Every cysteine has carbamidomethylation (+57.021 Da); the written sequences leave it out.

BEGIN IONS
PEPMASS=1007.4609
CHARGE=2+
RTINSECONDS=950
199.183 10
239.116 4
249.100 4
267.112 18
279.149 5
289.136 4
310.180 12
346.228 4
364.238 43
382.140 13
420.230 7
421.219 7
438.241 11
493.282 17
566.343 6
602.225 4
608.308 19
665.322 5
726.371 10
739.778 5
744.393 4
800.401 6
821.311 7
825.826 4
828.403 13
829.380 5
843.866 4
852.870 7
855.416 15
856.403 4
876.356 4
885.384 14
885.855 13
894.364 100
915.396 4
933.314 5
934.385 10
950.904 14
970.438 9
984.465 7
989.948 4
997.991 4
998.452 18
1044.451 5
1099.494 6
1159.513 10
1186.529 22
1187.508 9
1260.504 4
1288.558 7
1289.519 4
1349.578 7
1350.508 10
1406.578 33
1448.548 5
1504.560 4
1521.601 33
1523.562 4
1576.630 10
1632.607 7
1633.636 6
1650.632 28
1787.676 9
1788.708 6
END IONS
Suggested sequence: IIHEDGYSEDECKQYK (0.99)
Formula: C86H128N22O32S; Backbone bonds with an ion: 15 of 15; Source protein: Guanine nucleotide-binding protein G(i) subunit alpha-3 (GNAI3, P08754); Organism: Homo sapiens; Order taken from the database: none
What each peak is:
* 199.183 = a2
* 239.116 = int. HE-28
* 249.100 = int. HE-18
* 267.112 = int. HE
* 289.136 = int. CK
* 310.180 = y2
* 346.228 = b3-18
* 364.238 = b3
* 382.140 = int. HED
* 420.230 = y3-18
* 421.219 = y3-17
* 438.241 = y3
* 493.282 = b4
* 566.343 = y4
* 608.308 = b5
* 665.322 = b6
* 726.371 = y5
* 800.401 = a7
* 825.826 = y13^2+
* 828.403 = b7
* 843.866 = b14-18^2+
* 852.870 = b14^2+
* 855.416 = y6
* 885.855 = y14-17^2+
* 894.364 = y14^2+
* 934.385 = b15^2+
* 950.904 = y15^2+
* 970.438 = y7
* 998.452 = precursor-18^2+
* 1044.451 = b9
* 1099.494 = y8
* 1159.513 = b10
* 1186.529 = y9
* 1288.558 = b11
* 1349.578 = y10
* 1406.578 = y11
* 1448.548 = b12
* 1504.560 = y12-17
* 1521.601 = y12
* 1576.630 = b13
* 1633.636 = y13-17
* 1650.632 = y13

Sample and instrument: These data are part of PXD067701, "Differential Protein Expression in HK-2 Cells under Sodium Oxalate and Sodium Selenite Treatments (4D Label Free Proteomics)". The sample was taken from Homo sapiens. Recorded for this sample: strain: HK-2; material: cells. The proteins were cleaved with trypsin. MS2 spectra: HCD, acquired on Q Exactive.